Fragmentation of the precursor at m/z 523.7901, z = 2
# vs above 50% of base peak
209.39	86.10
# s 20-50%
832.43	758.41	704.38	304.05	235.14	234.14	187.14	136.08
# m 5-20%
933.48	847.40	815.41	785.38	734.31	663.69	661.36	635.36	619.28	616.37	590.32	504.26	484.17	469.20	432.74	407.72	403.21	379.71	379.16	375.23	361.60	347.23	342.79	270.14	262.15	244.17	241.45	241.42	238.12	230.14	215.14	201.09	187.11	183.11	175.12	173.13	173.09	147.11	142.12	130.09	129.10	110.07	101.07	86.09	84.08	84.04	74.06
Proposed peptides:
#1 LTQDEIISK (prob. 99%)
Calculated monoisotopic mass: 1045.5655 Da
Mass error: +0.1 ppm
Cleavages seen: 6 of 8
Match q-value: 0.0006
Precursor neutral mass: 1045.566 Da
Fragment assignments:
immonium T: 74.06
immonium E-H2O: 84.04
immonium K-NH3: 84.08
immonium L/I: 86.10
immonium Q: 101.07
y1-H2O: 129.10
y1-NH3: 130.09
y1: 147.11
a2: 187.14
b2: 215.14
y2: 234.14
y3: 347.23
y7-H2O^2: 407.72
y6: 704.38
y7-NH3: 815.41
y7: 832.43
y8: 933.48

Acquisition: Digested with trypsin. MS/MS acquired on Q Exactive HF.